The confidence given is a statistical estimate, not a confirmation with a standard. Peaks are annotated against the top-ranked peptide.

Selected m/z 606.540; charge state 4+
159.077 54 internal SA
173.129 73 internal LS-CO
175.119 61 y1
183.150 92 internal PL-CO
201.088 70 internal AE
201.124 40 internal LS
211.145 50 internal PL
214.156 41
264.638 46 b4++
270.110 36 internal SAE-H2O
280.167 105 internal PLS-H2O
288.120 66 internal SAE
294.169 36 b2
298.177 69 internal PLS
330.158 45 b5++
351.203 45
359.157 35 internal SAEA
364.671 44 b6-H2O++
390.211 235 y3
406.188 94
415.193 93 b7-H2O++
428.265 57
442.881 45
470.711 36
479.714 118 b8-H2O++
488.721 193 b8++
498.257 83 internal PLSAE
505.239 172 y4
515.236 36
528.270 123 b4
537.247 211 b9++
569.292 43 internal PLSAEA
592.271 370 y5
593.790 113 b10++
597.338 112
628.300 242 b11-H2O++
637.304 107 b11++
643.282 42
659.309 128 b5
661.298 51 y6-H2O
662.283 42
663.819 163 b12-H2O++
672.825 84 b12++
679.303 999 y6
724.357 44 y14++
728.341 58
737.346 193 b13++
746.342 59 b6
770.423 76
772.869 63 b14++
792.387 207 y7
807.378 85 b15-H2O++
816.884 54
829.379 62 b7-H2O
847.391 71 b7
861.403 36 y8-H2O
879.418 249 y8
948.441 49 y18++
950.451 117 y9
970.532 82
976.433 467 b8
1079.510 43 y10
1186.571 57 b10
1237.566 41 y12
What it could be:
#1 RHSFMSTEPLSAEASLSSDSQR - very strong
Mods: none | Calculated monoisotopic mass: 2422.1183 Da | Explained intensity: 88% | Protein: RUN domain-containing protein 3A (RUNDC3A, Q59EK9) | Neutral mass: 2422.131 Da | Order not shown by the fragments: R1-H2, S3-F4, S20-Q21

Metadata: Sampled organism(s): Homo sapiens. Digestion: trypsin. The fragmentation method was HCD.